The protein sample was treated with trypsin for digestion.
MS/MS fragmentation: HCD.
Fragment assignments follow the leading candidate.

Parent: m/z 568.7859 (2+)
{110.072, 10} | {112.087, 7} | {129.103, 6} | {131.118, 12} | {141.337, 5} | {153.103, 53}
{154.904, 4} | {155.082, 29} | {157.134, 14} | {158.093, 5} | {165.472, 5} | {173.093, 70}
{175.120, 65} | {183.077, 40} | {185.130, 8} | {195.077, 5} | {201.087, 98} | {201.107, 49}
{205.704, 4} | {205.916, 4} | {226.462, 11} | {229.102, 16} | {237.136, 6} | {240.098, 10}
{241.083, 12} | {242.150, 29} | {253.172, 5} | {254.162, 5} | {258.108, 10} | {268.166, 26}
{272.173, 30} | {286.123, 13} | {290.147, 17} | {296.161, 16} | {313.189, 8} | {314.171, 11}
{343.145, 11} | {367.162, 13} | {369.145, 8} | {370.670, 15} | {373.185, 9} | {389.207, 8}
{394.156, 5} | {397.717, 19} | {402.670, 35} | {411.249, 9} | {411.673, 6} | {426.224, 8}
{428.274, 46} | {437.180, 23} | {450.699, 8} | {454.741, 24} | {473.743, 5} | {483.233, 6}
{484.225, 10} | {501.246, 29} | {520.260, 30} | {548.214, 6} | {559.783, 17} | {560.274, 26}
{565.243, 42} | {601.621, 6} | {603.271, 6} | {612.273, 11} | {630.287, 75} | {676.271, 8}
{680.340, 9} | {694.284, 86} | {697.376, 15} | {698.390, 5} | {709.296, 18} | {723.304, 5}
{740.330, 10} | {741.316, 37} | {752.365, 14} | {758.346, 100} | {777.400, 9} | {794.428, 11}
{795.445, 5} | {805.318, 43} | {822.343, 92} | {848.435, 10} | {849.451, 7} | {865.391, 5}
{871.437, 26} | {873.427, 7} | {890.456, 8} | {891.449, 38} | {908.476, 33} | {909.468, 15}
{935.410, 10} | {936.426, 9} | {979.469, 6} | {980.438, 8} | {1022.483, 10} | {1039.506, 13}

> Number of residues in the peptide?
Length: 11 residues.

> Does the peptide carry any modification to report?
No modifications to list.

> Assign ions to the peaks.
112.087 [imm. R-NH3], 158.093 [y1-NH3], 175.120 [y1], 201.107 [a2], 229.102 [b2], 254.162 [y2-H2O], 272.173 [y2], 286.123 [b3], 343.145 [b4], 367.162 [internal-PPGD], 389.207 [y7-NH3(2+)], 397.717 [y7(2+)], 411.249 [y3-NH3], 426.224 [y8(2+)], 428.274 [y3], 454.741 [y9(2+)], 520.260 [y10(2+)], 559.783 [p-H2O(2+)], 560.274 [p-NH3(2+)], 680.340 [y6-NH3], 697.376 [y6], 709.296 [b8], 777.400 [y7-NH3], 794.428 [y7], 865.391 [b9], 890.456 [y9-H2O], 891.449 [y9-NH3], 908.476 [y9], 1022.483 [y10-NH3], 1039.506 [y10]

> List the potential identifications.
{"PMGGPPGDRPR": 0.99}

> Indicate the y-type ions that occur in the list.
y1, y2, y3, y6, y7, y8, y9 and y10.

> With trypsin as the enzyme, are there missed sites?
None were missed.